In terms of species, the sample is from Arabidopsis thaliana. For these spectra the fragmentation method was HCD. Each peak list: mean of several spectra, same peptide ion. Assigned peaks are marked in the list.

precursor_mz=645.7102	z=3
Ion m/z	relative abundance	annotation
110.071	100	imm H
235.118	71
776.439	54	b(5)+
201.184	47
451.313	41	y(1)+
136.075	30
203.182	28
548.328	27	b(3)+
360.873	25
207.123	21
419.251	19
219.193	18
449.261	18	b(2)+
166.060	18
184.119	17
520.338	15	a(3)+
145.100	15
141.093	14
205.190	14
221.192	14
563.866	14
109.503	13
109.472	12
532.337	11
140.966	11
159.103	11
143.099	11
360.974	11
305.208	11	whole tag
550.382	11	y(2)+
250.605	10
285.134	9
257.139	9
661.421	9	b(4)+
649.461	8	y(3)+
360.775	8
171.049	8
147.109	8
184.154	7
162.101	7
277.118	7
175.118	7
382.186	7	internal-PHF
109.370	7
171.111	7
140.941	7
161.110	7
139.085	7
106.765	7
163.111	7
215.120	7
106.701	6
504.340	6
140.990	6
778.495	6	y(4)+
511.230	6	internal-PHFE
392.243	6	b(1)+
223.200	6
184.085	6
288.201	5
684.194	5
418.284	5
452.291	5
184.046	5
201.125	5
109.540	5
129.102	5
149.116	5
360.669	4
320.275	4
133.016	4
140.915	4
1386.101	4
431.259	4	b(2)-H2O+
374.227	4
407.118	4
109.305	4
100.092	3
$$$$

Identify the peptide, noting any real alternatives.
(+304.21)-SGVIDPHFEVVK(+304.21)
Estimated confidence: very high, 99%

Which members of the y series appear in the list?
y1, y2, y3 and y4.